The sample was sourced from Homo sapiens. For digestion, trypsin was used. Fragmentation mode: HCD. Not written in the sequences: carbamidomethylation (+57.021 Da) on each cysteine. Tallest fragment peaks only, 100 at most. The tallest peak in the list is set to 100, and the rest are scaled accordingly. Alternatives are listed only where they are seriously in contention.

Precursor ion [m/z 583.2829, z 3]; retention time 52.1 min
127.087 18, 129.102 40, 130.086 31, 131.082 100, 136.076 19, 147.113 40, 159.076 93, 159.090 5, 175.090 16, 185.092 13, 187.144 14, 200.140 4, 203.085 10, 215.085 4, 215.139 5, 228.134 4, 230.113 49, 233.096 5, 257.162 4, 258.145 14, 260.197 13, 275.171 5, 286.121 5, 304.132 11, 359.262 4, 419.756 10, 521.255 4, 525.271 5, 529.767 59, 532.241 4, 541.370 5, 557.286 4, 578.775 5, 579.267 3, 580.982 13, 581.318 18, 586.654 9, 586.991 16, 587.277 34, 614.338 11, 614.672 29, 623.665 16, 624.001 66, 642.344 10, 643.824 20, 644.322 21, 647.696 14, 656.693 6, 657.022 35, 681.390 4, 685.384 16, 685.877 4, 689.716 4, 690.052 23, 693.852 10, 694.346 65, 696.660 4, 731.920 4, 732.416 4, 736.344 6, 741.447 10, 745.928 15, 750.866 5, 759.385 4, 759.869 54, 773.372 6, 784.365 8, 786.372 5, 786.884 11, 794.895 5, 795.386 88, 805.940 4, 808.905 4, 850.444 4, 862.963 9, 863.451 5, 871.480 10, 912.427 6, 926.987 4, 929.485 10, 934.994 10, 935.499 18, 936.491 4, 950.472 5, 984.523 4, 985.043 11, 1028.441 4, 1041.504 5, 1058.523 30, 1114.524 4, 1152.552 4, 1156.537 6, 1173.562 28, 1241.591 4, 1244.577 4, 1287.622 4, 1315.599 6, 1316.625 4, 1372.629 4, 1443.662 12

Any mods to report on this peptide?
Affirmative: deamidation on N7.

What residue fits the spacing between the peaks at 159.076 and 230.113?
Gap: 71.037 | Match: alanine (A) | Residue mass: 71.037

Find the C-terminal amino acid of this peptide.
Lysine [K].

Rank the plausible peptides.
1. SAAMTLN(deam)ERFTSYQK | secure

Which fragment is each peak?
147.113	y1 +K
275.171	y2 +Q
525.271	y4 +SY
929.485	y7 +RFT
1058.523	y8 +E
529.767	y8^2+
1173.562	y9 +N(deam)
587.277	y9^2+
643.824	y10^2+ +L
694.346	y11^2+ +T
759.869	y12^2+ +M
795.386	y13^2+ +A
159.076	b2 +SA
230.113	b3 +A
129.102	y1-18
130.086	y1-17
257.162	y2-18
258.145	y2-17
1041.504	y8-17
521.255	y8-17^2+
1156.537	y9-17
750.866	y12-18^2+
786.372	y13-18^2+
131.082	a2
175.090	int. AM-28
187.144	int. TL-28
203.085	int. AM
215.085	int. MT-18
215.139	int. TL
233.096	int. MT
286.121	int. AMT-18
304.132	int. AMT
136.076	Y immonium
644.322	y10^2+ 13C

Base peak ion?
Identity of m/z 131.082: a2 - the first 2 residues (SA), charge 1+, minus CO.